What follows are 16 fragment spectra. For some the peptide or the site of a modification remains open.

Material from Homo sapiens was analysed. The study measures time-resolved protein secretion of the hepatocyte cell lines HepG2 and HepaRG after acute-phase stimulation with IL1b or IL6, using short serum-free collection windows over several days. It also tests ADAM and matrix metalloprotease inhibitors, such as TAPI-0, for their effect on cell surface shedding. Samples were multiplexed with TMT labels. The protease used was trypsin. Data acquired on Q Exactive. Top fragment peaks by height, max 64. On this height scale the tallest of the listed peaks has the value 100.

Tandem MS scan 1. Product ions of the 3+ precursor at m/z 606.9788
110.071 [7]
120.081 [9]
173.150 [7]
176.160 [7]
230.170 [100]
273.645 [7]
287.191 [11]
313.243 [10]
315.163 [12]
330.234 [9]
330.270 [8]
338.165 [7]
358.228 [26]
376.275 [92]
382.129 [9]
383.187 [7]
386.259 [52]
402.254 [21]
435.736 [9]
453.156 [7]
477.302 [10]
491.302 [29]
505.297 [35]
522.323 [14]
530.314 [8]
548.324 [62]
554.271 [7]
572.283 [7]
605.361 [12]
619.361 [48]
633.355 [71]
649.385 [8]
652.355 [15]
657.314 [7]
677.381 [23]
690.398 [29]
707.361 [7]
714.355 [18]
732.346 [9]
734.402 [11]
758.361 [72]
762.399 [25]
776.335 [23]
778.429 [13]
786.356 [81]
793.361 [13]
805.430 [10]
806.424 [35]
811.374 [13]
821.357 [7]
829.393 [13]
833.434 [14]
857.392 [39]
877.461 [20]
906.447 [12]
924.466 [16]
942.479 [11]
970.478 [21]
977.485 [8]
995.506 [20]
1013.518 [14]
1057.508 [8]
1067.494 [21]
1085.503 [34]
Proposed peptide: [+229.1629]-TAFQEALDAAGDK[+229.1629] with an aluminium ion in place of three protons (+23.958 Da) (unlocalised)
P(correct): 90%
Annotated peaks: 376.275 [y1+] | 491.302 [y2+] | 548.324 [y3+] | 619.361 [y4+] | 690.398 [y5+] | 402.254 [b2+] | 677.381 [b4+] | 806.424 [b5+] | 877.461 [b6+] | 530.314 [y3-H2O+] | 811.374 [y6-H2O+] | 649.385 [a4+] | 778.429 [a5+] | 453.156 [internal-EALD[+23.9581]] | 120.081 [immonium F] | 230.170 [intact tag]

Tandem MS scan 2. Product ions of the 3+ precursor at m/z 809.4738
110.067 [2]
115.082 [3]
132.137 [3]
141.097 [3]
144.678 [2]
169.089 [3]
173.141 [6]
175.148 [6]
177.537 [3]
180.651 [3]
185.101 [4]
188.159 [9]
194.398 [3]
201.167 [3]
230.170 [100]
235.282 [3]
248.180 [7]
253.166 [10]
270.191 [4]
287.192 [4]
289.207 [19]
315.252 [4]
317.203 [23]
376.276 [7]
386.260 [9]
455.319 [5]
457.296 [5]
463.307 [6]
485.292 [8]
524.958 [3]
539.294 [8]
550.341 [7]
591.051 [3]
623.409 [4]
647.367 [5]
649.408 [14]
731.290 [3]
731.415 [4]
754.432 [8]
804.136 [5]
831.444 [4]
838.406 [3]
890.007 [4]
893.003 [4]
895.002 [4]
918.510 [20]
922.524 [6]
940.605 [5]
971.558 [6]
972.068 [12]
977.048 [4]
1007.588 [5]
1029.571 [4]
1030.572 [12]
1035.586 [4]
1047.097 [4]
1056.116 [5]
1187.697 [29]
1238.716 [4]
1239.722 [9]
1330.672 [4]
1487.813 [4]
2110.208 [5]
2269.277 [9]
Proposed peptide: [+229.1629]-SPAPK[+229.1629]PSDLRPGDVSSK[+229.1629] picked at isotope +1
P(correct): 99%
Annotated peaks: 376.276 [y1+] | 463.307 [y2+] | 550.341 [y3+] | 649.408 [y4+] | 918.510 [y7+] | 1187.697 [y9+] | 317.203 [b1+] | 485.292 [b3+] | 1238.716 [b8+] | 289.207 [a1+] | 386.260 [a2+] | 457.296 [a3+] | 623.409 [internal-PAPK[+229.1629]] | 754.432 [internal-PK[+229.1629]PSD] | 230.170 [intact tag] | 1239.722 [b8+ isotope]

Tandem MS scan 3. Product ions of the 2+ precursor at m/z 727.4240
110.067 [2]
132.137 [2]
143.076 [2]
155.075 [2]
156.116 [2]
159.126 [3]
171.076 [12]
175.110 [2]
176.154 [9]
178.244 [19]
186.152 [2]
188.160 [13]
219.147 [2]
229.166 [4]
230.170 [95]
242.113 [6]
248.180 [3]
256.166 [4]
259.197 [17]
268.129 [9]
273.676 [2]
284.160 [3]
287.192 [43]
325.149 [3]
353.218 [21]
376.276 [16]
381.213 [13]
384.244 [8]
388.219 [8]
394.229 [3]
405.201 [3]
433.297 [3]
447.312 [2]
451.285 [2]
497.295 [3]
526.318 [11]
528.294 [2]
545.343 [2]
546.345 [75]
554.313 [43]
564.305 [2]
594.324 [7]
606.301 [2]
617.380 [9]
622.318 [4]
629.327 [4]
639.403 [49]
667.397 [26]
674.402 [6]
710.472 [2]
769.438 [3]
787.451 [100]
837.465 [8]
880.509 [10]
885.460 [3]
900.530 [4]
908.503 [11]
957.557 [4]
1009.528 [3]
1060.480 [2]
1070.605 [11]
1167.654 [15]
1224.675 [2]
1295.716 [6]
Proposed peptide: [+229.1629]-GPP[+15.9949]GIP[+15.9949]GAP[+15.9949]GK[+229.1629]
P(correct): 90%
Annotated peaks: 376.276 [y1+] | 433.297 [y2+] | 546.345 [y3+] | 617.380 [y4+] | 674.402 [y5+] | 787.451 [y6+] | 394.229 [y6++] | 900.530 [y7+] | 957.557 [y8+] | 1070.605 [y9+] | 1167.654 [y10+] | 287.192 [b1+] | 384.244 [b2+] | 497.295 [b3+] | 554.313 [b4+] | 667.397 [b5+] | 837.465 [b7+] | 908.503 [b8+] | 259.197 [a1+] | 526.318 [a4+] | 639.403 [a5+] | 880.509 [a8+] | 171.076 [internal-P[+15.9949]G] | 242.113 [internal-P[+15.9949]GA] | 268.129 [internal-PP[+15.9949]G] | 284.160 [internal-P[+15.9949]GI] | 381.213 [internal-PP[+15.9949]GI] | 230.170 [intact tag]

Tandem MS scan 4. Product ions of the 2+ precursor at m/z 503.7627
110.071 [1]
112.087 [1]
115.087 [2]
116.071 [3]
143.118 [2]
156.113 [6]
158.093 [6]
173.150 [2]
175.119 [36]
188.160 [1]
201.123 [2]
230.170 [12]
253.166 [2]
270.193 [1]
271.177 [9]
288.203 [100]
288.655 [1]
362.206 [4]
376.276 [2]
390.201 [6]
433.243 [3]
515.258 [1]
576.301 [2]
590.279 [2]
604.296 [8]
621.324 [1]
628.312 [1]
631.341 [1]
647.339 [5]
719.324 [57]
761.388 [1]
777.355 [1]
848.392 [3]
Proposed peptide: not identified

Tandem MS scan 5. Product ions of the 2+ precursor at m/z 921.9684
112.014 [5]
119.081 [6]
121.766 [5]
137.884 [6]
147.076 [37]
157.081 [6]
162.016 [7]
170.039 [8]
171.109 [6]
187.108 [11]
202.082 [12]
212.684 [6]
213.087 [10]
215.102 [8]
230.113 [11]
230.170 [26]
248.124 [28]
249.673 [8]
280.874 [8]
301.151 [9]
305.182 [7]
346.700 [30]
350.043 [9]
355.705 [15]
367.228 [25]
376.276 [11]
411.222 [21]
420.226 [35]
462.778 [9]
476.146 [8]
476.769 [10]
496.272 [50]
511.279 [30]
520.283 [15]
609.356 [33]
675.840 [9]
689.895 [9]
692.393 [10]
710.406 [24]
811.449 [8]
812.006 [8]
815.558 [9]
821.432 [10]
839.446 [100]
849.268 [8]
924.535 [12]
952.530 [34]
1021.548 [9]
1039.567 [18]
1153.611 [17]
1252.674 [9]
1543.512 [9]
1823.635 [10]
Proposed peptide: [+229.1629]-HELTEISNVDVETQ
P(correct): 99%
Annotated peaks: 147.076 [y1+] | 248.124 [y2+] | 367.228 [b1+] | 496.272 [b2+] | 609.356 [b3+] | 710.406 [b4+] | 839.446 [b5+] | 952.530 [b6+] | 1039.567 [b7+] | 520.283 [b7++] | 1153.611 [b8+] | 1252.674 [b9+] | 230.113 [y2-H2O+] | 692.393 [b4-H2O+] | 821.432 [b5-H2O+] | 1021.548 [b7-H2O+] | 511.279 [b7-H2O++] | 675.840 [b10-NH3++] | 811.449 [a5+] | 924.535 [a6+] | 187.108 [internal-VD-CO] | 202.082 [internal-SN] | 215.102 [internal-VD] | 301.151 [internal-SNV] | 230.170 [intact tag]

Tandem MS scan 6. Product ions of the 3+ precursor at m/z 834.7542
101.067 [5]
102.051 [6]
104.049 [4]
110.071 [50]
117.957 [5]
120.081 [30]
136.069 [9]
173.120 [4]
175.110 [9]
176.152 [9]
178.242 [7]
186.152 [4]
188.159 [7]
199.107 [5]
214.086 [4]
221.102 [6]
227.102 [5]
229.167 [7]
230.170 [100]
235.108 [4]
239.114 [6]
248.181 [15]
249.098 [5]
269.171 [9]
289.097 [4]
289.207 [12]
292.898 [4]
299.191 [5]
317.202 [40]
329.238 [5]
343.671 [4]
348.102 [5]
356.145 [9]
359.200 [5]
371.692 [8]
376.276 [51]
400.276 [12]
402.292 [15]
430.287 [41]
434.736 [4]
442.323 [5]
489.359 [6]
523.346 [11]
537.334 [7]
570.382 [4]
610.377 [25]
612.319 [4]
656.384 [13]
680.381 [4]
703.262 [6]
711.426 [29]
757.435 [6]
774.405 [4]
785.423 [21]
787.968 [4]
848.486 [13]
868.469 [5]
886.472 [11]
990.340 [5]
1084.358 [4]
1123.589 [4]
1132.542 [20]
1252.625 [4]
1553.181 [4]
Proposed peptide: [+229.1629]-SLPEETMDFM[+15.9949]VQHTSFK[+229.1629] picked at isotope +1
P(correct): 98%
Annotated peaks: 376.276 [y1+] | 523.346 [y2+] | 610.377 [y3+] | 711.426 [y4+] | 848.486 [y5+] | 317.202 [b1+] | 430.287 [b2+] | 656.384 [b4+] | 785.423 [b5+] | 886.472 [b6+] | 1132.542 [b8+] | 868.469 [b6-H2O+] | 289.207 [a1+] | 402.292 [a2+] | 757.435 [a5+] | 199.107 [internal-PE-CO] | 221.102 [internal-HT-H2O] | 227.102 [internal-PE] | 235.108 [internal-SF] | 239.114 [internal-HT] | 356.145 [internal-PEE] | 703.262 [internal-PEETMD] | 110.071 [immonium H] | 120.081 [immonium F] | 230.170 [intact tag]

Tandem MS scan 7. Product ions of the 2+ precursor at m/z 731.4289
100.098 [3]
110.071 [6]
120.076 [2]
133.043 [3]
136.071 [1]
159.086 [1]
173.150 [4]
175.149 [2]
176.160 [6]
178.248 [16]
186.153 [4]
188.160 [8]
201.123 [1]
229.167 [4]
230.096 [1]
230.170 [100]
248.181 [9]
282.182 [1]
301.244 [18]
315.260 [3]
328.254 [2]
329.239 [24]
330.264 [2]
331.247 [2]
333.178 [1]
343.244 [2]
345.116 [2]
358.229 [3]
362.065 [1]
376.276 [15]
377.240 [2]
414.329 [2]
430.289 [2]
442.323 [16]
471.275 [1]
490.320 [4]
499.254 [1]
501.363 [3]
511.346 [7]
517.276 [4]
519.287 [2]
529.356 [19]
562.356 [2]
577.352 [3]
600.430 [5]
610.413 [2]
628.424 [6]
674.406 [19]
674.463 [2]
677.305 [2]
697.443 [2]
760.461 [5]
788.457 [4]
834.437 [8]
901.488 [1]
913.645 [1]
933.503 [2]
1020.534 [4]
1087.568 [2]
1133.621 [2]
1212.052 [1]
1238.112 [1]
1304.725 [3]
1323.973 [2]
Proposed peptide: [+229.1629]-VLSVC[+57.0215]PSNK[+229.1629]
P(correct): 99%
Annotated peaks: 376.276 [y1+] | 490.320 [y2+] | 577.352 [y3+] | 674.406 [y4+] | 834.437 [y5+] | 933.503 [y6+] | 1020.534 [y7+] | 1133.621 [y8+] | 329.239 [b1+] | 442.323 [b2+] | 529.356 [b3+] | 628.424 [b4+] | 788.457 [b5+] | 511.346 [b3-H2O+] | 610.413 [b4-H2O+] | 301.244 [a1+] | 414.329 [a2+] | 501.363 [a3+] | 600.430 [a4+] | 760.461 [a5+] | 201.123 [internal-LS] | 133.043 [immonium C(cam)] | 230.170 [intact tag]

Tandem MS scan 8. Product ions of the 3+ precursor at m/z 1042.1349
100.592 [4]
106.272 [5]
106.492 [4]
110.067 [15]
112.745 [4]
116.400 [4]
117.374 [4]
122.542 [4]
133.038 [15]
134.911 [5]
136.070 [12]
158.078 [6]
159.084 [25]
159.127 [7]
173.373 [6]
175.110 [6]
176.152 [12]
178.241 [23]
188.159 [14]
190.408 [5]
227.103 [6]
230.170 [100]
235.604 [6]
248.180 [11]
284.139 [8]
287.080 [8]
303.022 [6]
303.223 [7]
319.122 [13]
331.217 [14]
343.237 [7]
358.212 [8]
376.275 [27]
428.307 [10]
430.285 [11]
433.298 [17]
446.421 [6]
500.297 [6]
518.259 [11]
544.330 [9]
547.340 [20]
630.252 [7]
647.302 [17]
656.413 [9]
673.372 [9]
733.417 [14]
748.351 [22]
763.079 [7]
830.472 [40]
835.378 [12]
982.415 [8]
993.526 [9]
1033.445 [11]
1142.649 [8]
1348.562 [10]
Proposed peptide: [+229.1629]-QC[+57.0215]ETSM[+15.9949]DGEAGLC[+57.0215]WC[+57.0215]VYPWNGK[+229.1629] picked at isotope +2
P(correct): 95%
Other candidates: [+229.1629]-QC[+57.0215]ETSMDGEAGLC[+57.0215]W[+15.9949]C[+57.0215]VYPWNGK[+229.1629] picked at isotope +2 [5%]
Positional isomers that this scan does not fully resolve.
Annotated peaks (first sequence): 376.275 [y1+] | 433.298 [y2+] | 547.340 [y3+] | 733.417 [y4+] | 830.472 [y5+] | 993.526 [y6+] | 518.259 [b2+] | 647.302 [b3+] | 748.351 [b4+] | 835.378 [b5+] | 982.415 [b6+] | 1033.445 [b7-CH4SO+] | 230.170 [intact tag]

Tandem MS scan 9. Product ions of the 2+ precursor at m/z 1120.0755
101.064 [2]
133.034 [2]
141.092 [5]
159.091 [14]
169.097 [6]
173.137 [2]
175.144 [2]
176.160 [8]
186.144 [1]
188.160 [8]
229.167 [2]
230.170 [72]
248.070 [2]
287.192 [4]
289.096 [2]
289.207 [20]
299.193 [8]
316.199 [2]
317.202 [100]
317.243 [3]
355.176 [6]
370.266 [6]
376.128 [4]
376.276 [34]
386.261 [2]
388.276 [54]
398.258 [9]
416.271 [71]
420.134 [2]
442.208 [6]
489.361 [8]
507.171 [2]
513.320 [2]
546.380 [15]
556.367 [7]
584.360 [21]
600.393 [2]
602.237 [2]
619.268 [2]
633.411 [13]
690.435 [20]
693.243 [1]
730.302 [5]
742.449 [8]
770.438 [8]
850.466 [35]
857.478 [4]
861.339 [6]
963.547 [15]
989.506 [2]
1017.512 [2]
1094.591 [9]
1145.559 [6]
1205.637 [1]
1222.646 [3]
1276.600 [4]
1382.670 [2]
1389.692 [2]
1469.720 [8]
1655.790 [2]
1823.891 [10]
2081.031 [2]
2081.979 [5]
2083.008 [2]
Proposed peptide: [+229.1629]-SVPAWSC[+57.0215]QMIC[+57.0215]GSGLK[+229.1629]
P(correct): 99%
Annotated peaks: 376.276 [y1+] | 489.361 [y2+] | 546.380 [y3+] | 633.411 [y4+] | 690.435 [y5+] | 850.466 [y6+] | 963.547 [y7+] | 1094.591 [y8+] | 1222.646 [y9+] | 1382.670 [y10+] | 1469.720 [y11+] | 1655.790 [y12+] | 1823.891 [y14+] | 317.202 [b1+] | 416.271 [b2+] | 513.320 [b3+] | 584.360 [b4+] | 770.438 [b5+] | 857.478 [b6+] | 1017.512 [b7+] | 1145.559 [b8+] | 1276.600 [b9+] | 1389.692 [b10+] | 398.258 [b2-H2O+] | 289.207 [a1+] | 388.276 [a2+] | 556.367 [a4+] | 742.449 [a5+] | 989.506 [a7+] | 169.097 [internal-PA] | 248.070 [internal-SC[+57.0215]] | 289.096 [internal-C[+57.0215]Q] | 355.176 [internal-PAW] | 376.128 [internal-SC[+57.0215]Q] | 420.134 [internal-C[+57.0215]QM] | 442.208 [internal-PAWS] | 507.171 [internal-SC[+57.0215]QM] | 602.237 [internal-PAWSC[+57.0215]] | 730.302 [internal-PAWSC[+57.0215]Q] | 159.091 [immonium W] | 230.170 [intact tag]

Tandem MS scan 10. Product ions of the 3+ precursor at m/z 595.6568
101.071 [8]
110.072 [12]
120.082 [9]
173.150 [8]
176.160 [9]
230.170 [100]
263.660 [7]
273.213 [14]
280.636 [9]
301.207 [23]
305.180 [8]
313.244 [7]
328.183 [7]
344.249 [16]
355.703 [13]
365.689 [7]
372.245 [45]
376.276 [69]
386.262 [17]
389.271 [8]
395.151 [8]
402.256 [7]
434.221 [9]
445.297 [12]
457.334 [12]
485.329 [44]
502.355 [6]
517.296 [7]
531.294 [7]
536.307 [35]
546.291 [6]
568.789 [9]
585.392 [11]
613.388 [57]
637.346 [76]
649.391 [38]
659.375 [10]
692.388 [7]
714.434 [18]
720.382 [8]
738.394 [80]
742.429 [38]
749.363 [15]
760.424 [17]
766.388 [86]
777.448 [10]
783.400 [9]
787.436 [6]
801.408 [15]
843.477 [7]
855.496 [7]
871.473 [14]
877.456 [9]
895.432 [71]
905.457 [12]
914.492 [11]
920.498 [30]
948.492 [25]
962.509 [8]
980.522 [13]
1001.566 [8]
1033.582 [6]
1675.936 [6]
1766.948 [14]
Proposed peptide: [+229.1629]-AALQEELQLC[+57.0215]K[+229.1629] with an aluminium ion in place of three protons (+23.958 Da); the site is not settled
P(correct): 90%
Annotated peaks: 376.276 [y1+] | 536.307 [y2+] | 649.391 [y3+] | 777.448 [y4+] | 301.207 [b1+] | 372.245 [b2+] | 485.329 [b3+] | 613.388 [b4+] | 766.388 [b5+] | 895.432 [b6+] | 760.424 [y4-NH3+] | 1001.566 [y6-H2O+] | 749.363 [b5-NH3+] | 273.213 [a1+] | 344.249 [a2+] | 457.334 [a3+] | 585.392 [a4+] | 738.394 [a5+] | 395.151 [internal-LQE[+23.9581]] | 101.071 [immonium Q] | 230.170 [intact tag]

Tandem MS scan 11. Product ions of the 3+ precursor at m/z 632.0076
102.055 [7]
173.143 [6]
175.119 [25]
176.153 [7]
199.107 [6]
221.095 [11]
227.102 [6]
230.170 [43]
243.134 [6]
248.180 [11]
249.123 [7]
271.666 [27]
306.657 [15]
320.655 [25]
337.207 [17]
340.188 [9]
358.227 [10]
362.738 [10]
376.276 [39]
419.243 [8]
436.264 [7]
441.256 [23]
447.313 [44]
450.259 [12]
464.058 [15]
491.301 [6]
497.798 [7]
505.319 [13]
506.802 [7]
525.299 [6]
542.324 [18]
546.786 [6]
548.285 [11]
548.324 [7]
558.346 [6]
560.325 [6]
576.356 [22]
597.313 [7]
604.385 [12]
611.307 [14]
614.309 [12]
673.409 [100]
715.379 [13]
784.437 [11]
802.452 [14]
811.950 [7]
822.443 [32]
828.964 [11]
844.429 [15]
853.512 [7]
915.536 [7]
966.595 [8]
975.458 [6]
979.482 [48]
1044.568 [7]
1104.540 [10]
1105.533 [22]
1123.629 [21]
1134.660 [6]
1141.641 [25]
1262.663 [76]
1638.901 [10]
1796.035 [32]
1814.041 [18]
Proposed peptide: [+229.1629]-SRS[+79.9663]PLELEPEAK[+229.1629]
P(correct): 90%
Other candidates: [+229.1629]-S[+79.9663]RSPLELEPEAK[+229.1629] [10%]
Positional isomers that this scan does not fully resolve.
Annotated peaks (first sequence): 376.276 [y1+] | 447.313 [y2+] | 576.356 [y3+] | 673.409 [y4+] | 337.207 [y4++] | 802.452 [y5+] | 915.536 [y6+] | 1044.568 [y7+] | 320.655 [b3++] | 979.482 [b6+] | 546.786 [b7++] | 611.307 [b8++] | 558.346 [y3-H2O+] | 784.437 [y5-H2O+] | 542.324 [b3-H3PO4+] | 271.666 [b3-H3PO4++] | 441.256 [b6-H3PO4++] | 497.798 [b7-H3PO4++] | 1123.629 [b8-H3PO4+] | 199.107 [internal-EP-CO] | 227.102 [internal-EP] | 243.134 [internal-LE] | 340.188 [internal-PLE] | 102.055 [immonium E] | 230.170 [intact tag]

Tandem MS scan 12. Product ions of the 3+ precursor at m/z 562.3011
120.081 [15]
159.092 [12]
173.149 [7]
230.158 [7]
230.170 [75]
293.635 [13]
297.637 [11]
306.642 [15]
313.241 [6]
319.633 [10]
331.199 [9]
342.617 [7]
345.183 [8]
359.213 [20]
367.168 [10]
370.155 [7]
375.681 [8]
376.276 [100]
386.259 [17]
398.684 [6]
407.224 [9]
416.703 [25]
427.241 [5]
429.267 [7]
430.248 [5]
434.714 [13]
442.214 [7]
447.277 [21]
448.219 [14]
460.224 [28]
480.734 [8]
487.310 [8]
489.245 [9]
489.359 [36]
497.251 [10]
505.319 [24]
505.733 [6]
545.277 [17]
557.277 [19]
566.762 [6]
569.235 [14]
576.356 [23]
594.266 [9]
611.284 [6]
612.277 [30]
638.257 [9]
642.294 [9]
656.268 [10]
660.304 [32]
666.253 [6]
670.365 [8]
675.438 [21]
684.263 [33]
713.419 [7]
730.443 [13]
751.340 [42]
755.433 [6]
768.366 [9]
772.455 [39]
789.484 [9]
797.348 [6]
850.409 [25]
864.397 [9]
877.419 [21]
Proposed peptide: [+229.1629]-EADDIVNWLK[+229.1629] and an aluminium ion in place of three protons (+23.958 Da), position not fixed by the fragments
P(correct): 90%
Annotated peaks: 376.276 [y1+] | 489.359 [y2+] | 675.438 [y3+] | 789.484 [y4+] | 359.213 [b1+] | 430.248 [b2+] | 569.235 [b3+] | 684.263 [b4+] | 797.348 [b5+] | 772.455 [y4-NH3+] | 666.253 [b4-H2O+] | 656.268 [a4+] | 159.092 [immonium W] | 230.170 [intact tag]

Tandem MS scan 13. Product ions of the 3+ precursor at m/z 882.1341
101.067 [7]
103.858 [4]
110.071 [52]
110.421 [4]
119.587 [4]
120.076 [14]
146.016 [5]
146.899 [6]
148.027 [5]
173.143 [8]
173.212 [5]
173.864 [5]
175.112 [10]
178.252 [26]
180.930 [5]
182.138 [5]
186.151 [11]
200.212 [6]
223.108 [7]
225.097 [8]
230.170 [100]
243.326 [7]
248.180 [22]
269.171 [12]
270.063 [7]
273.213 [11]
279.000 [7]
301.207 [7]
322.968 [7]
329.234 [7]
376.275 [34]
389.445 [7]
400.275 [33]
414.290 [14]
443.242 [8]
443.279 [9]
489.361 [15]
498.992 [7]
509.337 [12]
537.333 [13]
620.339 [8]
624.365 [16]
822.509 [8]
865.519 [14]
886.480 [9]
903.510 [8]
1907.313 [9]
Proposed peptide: [+229.1629]-VAHSFNC[+57.0215]TPIEGM[+15.9949]LSHQLK[+229.1629] picked at isotope +1
P(correct): 70%
Annotated peaks: 376.275 [y1+] | 489.361 [y2+] | 329.234 [b1+] | 400.275 [b2+] | 537.333 [b3+] | 269.171 [b3++] | 624.365 [b4+] | 443.242 [b6++] | 509.337 [a3+] | 110.071 [immonium H] | 230.170 [intact tag]

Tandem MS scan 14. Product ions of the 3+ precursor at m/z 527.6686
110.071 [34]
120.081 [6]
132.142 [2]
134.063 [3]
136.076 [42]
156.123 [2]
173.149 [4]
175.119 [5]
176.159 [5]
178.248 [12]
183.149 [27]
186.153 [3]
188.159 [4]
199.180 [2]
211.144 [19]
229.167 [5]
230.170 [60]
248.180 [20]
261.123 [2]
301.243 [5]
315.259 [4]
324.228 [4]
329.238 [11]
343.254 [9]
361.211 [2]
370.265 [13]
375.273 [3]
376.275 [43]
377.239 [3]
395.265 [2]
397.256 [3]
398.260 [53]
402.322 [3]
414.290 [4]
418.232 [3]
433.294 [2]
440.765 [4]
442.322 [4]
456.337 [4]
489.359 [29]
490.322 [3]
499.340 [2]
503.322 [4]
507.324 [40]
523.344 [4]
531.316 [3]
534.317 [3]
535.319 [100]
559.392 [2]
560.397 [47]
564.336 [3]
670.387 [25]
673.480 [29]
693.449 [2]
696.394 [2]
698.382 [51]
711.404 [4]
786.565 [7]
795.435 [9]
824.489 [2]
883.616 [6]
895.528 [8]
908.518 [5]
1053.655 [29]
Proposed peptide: [+229.1629]-PAHYPLIALK[+229.1629]
P(correct): 99%
Annotated peaks: 376.275 [y1+] | 489.359 [y2+] | 560.397 [y3+] | 673.480 [y4+] | 786.565 [y5+] | 883.616 [y6+] | 398.260 [b2+] | 535.319 [b3+] | 698.382 [b4+] | 795.435 [b5+] | 908.518 [b6+] | 370.265 [a2+] | 507.324 [a3+] | 670.387 [a4+] | 183.149 [internal-PL-CO] | 211.144 [internal-PL] | 261.123 [internal-YP] | 324.228 [internal-PLI] | 395.265 [internal-PLIA] | 110.071 [immonium H] | 136.076 [immonium Y] | 230.170 [intact tag]

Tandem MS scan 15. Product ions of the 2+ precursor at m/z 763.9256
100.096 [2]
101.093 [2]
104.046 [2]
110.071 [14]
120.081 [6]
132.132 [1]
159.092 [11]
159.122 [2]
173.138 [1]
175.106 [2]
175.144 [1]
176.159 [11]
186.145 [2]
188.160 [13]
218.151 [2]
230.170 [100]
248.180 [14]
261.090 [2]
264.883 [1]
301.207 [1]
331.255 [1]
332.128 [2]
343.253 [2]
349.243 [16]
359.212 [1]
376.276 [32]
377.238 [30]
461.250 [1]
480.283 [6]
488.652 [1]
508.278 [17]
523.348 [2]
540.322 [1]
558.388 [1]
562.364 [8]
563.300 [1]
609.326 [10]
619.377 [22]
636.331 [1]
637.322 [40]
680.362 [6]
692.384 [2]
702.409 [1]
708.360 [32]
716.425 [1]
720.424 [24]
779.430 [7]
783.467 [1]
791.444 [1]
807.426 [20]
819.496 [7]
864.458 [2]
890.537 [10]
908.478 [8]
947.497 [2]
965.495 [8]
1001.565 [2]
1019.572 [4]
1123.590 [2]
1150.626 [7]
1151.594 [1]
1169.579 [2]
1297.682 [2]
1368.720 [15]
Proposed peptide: [+229.1629]-FMQ[+0.9840]AVTGWK[+229.1629]
P(correct): 99%
Annotated peaks: 376.276 [y1+] | 562.364 [y2+] | 619.377 [y3+] | 720.424 [y4+] | 819.496 [y5+] | 890.537 [y6+] | 1019.572 [y7+] | 1150.626 [y8+] | 377.238 [b1+] | 508.278 [b2+] | 637.322 [b3+] | 708.360 [b4+] | 807.426 [b5+] | 908.478 [b6+] | 965.495 [b7+] | 702.409 [y4-H2O+] | 1001.565 [y7-H2O+] | 947.497 [b7-H2O+] | 349.243 [a1+] | 480.283 [a2+] | 609.326 [a3+] | 680.362 [a4+] | 779.430 [a5+] | 261.090 [internal-MQ[+0.9840]] | 332.128 [internal-MQ[+0.9840]A] | 120.081 [immonium F] | 159.092 [immonium W] | 230.170 [intact tag]

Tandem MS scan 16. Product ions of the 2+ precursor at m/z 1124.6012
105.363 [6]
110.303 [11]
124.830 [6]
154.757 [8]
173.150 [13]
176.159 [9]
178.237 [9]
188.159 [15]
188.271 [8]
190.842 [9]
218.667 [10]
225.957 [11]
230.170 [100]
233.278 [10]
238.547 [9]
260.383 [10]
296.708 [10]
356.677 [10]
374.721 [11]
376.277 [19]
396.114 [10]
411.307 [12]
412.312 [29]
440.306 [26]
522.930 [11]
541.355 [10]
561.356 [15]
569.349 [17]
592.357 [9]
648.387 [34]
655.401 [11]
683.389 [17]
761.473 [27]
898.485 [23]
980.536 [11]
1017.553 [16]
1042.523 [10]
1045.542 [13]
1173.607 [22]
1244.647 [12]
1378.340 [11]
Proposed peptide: [+229.1629]-PLENGTGFQAQDISGQK[+229.1629]
P(correct): 99%
Annotated peaks: 376.277 [y1+] | 561.356 [y3+] | 648.387 [y4+] | 761.473 [y5+] | 440.306 [b2+] | 569.349 [b3+] | 683.389 [b4+] | 898.485 [b7+] | 1045.542 [b8+] | 1173.607 [b9+] | 1244.647 [b10+] | 412.312 [a2+] | 541.355 [a3+] | 655.401 [a4+] | 1017.553 [a8+] | 230.170 [intact tag]